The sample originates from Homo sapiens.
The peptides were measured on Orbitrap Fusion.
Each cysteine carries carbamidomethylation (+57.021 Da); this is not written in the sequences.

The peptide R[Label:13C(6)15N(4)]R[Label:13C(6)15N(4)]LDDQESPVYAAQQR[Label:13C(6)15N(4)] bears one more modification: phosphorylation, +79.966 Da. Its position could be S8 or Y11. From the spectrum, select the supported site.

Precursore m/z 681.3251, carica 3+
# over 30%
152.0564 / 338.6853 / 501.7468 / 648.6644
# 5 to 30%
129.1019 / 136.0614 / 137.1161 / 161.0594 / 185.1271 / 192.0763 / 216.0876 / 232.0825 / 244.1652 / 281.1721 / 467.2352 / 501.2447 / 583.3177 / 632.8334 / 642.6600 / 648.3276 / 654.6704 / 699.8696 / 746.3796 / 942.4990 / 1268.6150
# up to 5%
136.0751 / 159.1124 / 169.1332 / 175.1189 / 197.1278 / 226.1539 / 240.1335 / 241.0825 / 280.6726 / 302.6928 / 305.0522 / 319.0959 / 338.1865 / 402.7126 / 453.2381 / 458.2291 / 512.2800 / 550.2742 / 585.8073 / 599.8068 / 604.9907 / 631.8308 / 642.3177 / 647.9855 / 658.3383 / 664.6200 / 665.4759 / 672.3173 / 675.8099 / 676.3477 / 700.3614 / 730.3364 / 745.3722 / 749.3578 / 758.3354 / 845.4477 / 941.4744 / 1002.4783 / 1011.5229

Result: site S8, R[Label:13C(6)15N(4)]R[Label:13C(6)15N(4)]LDDQES[Phospho]PVYAAQQR[Label:13C(6)15N(4)]. Ion(s) y6 at 746.3796, y7 at 845.4477 and y8 at 942.4990: match for S8, no match for Y11.

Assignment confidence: 99%
Ion assignments:
136.08  immonium Y
169.13  PV-CO internal
185.13  y1
197.13  PV internal
281.17  b4^2
338.69  b5^2
402.71  b6^2
458.23  b7-H2O^2
467.24  b7^2
501.75  b8-H3PO4^2
512.28  y4
550.27  b9-H3PO4^2
583.32  y5
599.81  b10-H3PO4^2
648.66  parent-H3PO4^3
746.38  y6
845.45  y7
942.50  y8
1002.48  b8-H3PO4
1011.52  y9-H3PO4
1268.62  y11-H3PO4